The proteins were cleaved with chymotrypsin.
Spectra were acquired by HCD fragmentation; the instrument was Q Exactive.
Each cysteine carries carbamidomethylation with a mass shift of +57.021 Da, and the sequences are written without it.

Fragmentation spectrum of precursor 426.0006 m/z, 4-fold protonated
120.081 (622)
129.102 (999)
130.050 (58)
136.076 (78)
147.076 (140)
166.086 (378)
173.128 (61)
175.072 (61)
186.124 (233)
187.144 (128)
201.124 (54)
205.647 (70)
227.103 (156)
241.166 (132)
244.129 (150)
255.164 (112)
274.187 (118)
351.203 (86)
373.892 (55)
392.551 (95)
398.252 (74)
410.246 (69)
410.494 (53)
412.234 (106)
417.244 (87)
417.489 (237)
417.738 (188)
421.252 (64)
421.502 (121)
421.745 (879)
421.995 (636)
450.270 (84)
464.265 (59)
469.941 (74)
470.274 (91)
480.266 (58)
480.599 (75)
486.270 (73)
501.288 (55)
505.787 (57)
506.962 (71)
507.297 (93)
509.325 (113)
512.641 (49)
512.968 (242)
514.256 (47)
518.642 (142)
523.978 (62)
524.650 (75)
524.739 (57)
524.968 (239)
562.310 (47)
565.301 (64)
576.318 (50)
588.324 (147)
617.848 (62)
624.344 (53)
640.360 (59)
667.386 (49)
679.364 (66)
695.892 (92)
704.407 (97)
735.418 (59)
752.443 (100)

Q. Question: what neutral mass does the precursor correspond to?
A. The neutral mass is 1699.973 Da, from (m/z − 1.00728) × 4.

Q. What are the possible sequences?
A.
  KARVAPEKKQDVGKF, 99%

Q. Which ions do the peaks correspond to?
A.
immonium F: 120.081
y1+: 166.086
b5-NH3++: 255.164
y3+: 351.203
y10+++: 392.551
internal-ARVA: 398.252
prec-H2O++++: 421.502
prec-NH3++++: 421.745
prec-NH3++++ M+1: 421.995
y4+: 450.270
b13+++: 469.941
b13+++ M+1: 470.274
y13+++: 501.288
b5-NH3+: 509.325
b14+++: 512.641
y14+++: 524.968
y5+: 565.301
y10++: 588.324
b11-NH3++: 617.848
b12-NH3++: 667.386
b13-NH3++: 695.892
b13++: 704.407
b7-NH3+: 735.418
b7+: 752.443

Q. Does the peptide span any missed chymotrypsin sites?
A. Count: 0.

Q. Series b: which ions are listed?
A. b7, b13 and b14.

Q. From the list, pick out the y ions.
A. y1, y3, y4, y5, y10, y13 and y14.